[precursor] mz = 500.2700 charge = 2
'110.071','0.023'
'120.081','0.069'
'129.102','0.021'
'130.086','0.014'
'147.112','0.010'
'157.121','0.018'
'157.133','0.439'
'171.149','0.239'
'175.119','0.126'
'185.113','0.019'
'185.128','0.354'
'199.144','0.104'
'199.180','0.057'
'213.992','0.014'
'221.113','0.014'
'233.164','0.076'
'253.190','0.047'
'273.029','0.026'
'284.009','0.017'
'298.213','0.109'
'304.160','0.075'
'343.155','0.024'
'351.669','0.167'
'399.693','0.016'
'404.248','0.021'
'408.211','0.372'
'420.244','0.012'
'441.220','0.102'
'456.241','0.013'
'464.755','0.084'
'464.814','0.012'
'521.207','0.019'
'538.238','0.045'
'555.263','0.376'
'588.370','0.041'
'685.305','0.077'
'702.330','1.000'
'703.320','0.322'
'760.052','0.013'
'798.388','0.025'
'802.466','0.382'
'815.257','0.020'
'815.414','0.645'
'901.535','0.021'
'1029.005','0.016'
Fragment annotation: y1 +R 175.119, y2 +E 304.160, y3 +H 441.220, y4 +N 555.263, y5 +F 702.330, y5^2+ 351.669, y6 +I 815.414, y6^2+ 408.211, y7^2+ +L 464.755, b2 +AL 185.128, b3 +I 298.213, y4-NH3 538.238, y5-NH3 685.305, y5-NH3^2+ 343.155, y6-NH3 798.388, y7-NH3^2+ 456.241, a2 157.133, imm H 110.071, imm F 120.081
Potential peptides:
  ALIFNHER, 0.99
Molecular formula: C45H70N14O12
Error: -4.3 ppm
Bonds covered: 7 of 7
Taxon: Homo sapiens
Precursor neutral mass: 998.525 Da

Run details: The sample under study is from Homo sapiens. MS2 fragmentation method: HCD.